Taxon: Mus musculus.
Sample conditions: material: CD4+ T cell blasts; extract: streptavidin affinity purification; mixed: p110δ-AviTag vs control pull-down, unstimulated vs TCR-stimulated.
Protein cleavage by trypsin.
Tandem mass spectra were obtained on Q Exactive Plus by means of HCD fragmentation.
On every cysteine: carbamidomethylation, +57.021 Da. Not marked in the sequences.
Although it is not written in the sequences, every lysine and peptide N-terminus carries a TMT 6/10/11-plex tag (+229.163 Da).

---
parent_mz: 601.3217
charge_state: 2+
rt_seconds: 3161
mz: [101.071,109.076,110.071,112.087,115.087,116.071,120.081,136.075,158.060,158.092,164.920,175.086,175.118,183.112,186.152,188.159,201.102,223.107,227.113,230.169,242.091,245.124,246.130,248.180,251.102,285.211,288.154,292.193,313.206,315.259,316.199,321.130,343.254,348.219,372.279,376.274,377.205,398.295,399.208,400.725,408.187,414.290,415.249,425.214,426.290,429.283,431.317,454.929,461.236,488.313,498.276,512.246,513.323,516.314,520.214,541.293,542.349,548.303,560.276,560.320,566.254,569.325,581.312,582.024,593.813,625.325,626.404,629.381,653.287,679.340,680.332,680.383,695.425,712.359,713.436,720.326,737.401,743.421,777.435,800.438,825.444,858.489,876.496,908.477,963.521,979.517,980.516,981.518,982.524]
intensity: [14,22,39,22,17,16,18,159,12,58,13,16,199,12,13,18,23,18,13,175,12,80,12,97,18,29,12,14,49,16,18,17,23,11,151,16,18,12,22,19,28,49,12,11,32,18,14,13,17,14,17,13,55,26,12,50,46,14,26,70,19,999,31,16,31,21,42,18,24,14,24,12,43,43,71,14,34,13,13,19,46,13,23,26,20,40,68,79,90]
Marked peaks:
* 569.33 = prec-CH4SO++
* 175.12 = y1
* 230.17 = tag ion
* 136.08 = Y immonium
* 245.12 = y2-NH3
* 713.44 = b5-CH4SO
* 158.09 = y1-NH3
* 513.32 = b3-CH4SO
* 825.44 = y7
* 712.36 = y6
* 626.40 = b4-CH4SO
* 426.29 = b2-CH4SO
* 408.19 = y3-NH3
* 876.50 = b6-CH4SO
* 112.09 = R-NH3 immonium
* 625.33 = y5
* 377.21 = b1
* 512.25 = y4
* 777.44 = b5
* 425.21 = y3
Putative peptide: M[Oxidation]ISLSYSR [99%]
PTMs: oxidation on M1 | Calculated mass: 1200.6375 Da | Intensity explained: 53% | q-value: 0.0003 | Organism: Mus musculus | Observed mass: 1200.629 Da | Order taken from the database: Y6-S7